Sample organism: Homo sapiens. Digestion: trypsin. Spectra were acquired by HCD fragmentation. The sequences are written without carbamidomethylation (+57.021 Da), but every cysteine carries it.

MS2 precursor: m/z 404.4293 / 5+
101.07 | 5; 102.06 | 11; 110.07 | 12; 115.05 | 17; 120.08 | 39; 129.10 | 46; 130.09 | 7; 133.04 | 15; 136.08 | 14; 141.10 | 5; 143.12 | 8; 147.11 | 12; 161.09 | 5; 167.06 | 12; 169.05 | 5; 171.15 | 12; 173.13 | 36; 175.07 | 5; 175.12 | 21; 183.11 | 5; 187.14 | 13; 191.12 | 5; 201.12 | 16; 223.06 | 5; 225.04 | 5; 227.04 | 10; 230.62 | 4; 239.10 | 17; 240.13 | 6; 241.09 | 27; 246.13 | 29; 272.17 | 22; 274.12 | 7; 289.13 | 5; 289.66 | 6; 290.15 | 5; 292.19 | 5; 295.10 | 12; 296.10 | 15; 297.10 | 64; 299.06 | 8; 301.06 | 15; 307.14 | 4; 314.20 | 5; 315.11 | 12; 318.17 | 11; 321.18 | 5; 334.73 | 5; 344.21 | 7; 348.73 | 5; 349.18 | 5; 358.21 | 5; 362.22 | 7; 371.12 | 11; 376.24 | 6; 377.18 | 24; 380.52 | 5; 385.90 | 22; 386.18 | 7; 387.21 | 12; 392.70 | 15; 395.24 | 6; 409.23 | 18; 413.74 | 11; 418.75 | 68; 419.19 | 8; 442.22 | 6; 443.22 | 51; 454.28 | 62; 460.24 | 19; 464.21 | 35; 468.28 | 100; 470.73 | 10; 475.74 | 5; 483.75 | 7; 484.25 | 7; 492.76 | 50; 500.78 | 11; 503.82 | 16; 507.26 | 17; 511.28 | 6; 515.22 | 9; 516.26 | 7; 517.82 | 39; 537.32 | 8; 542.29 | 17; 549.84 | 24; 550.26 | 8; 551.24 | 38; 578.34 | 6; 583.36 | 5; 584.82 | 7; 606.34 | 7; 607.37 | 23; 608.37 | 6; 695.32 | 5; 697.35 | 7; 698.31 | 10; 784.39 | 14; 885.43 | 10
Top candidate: GRRPGVGVGVVVTSCKHPR
Assignment confidence: very strong
Mods: only the fixed ones; Elemental formula: C85H148N32O23S; Theoretical neutral mass: 2017.1116 Da; Precursor mass error: -0.7 ppm; Bonds covered: 10 of 18; Taxon: Homo sapiens
Ion assignments:
- immonium H, 110.07
- immonium C(cam), 133.04
- y1, 175.12
- y2, 272.17
- y5(2+), 349.18
- y6(2+), 392.70
- y3, 409.23
- b9(2+), 418.75
- y7(2+), 443.22
- b10(2+), 468.28
- y8-18(2+), 483.75
- y8(2+), 492.76
- b11(2+), 517.82
- y4, 537.32
- y9(2+), 542.29
- b6-17, 606.34
- y5, 697.35
- y6, 784.39
- y7, 885.43